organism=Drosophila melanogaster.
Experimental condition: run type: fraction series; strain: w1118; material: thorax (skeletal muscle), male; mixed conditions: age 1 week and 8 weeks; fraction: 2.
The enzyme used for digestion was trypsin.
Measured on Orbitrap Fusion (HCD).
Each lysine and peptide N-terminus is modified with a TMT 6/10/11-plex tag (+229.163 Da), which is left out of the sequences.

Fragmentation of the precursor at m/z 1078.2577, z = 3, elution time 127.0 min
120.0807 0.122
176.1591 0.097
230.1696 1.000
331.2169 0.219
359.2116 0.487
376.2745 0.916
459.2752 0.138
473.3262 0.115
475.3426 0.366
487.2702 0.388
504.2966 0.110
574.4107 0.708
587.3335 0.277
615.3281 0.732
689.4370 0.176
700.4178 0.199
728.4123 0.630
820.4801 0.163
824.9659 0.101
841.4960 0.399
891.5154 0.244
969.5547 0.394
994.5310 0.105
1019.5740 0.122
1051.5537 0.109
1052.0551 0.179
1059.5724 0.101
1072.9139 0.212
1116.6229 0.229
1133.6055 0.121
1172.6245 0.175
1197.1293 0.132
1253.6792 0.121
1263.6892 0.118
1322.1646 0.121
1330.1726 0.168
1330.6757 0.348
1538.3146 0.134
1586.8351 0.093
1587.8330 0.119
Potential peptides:
1. EQQILQFFVQRPNENLQAMDVVK (confident, 99%)
Modifications: only the fixed ones | Chemical formula: C139[13C]8H236N36[15N]2O41S | Monoisotopic mass: 3231.7480 Da | Matched intensity: 82% | Bonds covered: 16 of 22 | Protein: Beta-lactamase-like protein 2 homolog (CG12375, Q9VLS9) | Protein positions: 220-242 | Protein's organism: Drosophila melanogaster | Neutral mass: 3231.751 Da | Order not fixed by the main ion series: V9-R11, P12-L16
Peak annotations: F immonium 120.0807; intact tag 230.1696; a1 331.2169; b1 359.2116; y1 376.2745; a2 459.2752; y2 475.3426; b2 487.2702; y3 574.4107; a3 587.3335; b3 615.3281; y4 689.4370; a4 700.4178; b4 728.4123; y5 820.4801; b5 841.4960; y6 891.5154; b6 969.5547; y7 1019.5740; b7 1116.6229; b8 1263.6892; b20++ 1330.1726; b20++ 13C 1330.6757; y12 1586.8351; y12 13C 1587.8330